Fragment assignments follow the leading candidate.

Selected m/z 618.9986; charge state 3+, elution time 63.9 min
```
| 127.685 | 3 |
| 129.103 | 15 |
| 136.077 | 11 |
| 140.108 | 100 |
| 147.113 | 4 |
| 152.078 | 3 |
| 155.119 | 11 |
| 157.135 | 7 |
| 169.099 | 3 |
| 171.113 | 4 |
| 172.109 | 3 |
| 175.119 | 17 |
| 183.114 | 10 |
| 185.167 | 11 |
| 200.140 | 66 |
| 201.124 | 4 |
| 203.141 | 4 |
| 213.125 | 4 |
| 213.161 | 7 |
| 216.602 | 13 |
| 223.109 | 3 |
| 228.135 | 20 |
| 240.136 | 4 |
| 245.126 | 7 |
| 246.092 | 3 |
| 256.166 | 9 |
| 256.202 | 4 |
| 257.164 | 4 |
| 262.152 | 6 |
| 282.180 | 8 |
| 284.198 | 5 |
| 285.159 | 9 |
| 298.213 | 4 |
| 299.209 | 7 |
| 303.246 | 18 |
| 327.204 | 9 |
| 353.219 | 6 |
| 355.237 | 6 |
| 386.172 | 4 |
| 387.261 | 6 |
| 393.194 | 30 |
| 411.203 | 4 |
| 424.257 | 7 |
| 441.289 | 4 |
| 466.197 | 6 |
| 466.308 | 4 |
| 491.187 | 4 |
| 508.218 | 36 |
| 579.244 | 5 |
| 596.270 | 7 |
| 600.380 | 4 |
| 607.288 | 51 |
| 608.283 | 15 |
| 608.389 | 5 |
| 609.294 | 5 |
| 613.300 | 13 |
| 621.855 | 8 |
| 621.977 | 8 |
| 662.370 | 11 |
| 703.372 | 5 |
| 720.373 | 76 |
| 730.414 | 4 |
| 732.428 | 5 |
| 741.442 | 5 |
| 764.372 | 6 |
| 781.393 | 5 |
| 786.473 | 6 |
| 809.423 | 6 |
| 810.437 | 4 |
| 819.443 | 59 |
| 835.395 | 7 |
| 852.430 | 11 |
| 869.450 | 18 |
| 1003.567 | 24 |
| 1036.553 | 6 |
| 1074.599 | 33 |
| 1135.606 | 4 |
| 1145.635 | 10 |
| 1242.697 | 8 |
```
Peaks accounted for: 175.119 = y(1), 262.152 = y(2), 393.194 = y(3), 508.218 = y(4), 607.288 = y(5), 720.373 = y(6), 819.443 = y(7), 1003.567 = y(8), 1074.599 = y(9), 1145.635 = y(10), 1242.697 = y(11), 621.855 = y(11)++, 228.135 = b(2), 285.159 = b(3), 613.300 = b(6), 781.393 = b(8), 852.430 = b(9), 1036.553 = b(10), 1135.606 = b(11), 245.126 = y(2)-NH3, 491.187 = y(4)-NH3, 596.270 = b(6)-NH3, 764.372 = b(8)-NH3, 835.395 = b(9)-NH3, 200.140 = a(2), 257.164 = a(3), 169.099 = internal-PA, 171.113 = internal-IG, 185.167 = internal-VL-CO, 213.161 = internal-VL, 240.136 = internal-PAA, 256.166 = internal-AK[Propionyl], 256.202 = internal-K[Propionyl]V-CO, 284.198 = internal-K[Propionyl]V, 327.204 = internal-AAK[Propionyl], 355.237 = internal-AK[Propionyl]V, 386.172 = internal-GVDN, 424.257 = internal-PAAK[Propionyl]
Sequence: NIGVDNPAAK[Propionyl]VLVDMSR
Match confidence: 90%
Close rivals: n/a
Modified residues: propionylation on K10; Monoisotopic mass: 1853.9669 Da; Mass error: +3.8 ppm; Intensity explained: 62%; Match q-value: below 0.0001; Source protein: T-complex protein 1 subunit beta (CCT2, P78371); Location: 73-89; Protein's organism: Homo sapiens; Neutral mass: 1853.974 Da; Residues whose order the peaks leave open: N1-I2, V4-N6

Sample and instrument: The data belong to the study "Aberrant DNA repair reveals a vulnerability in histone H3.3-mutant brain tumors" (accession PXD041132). Origin (species): Homo sapiens. Recorded for this sample: strain: U2OS; material: cells (histone gel bands from total extract). Proteolysis was carried out with trypsin. The peptide ions were fragmented by HCD; the mass spectrometer was Q Exactive HF.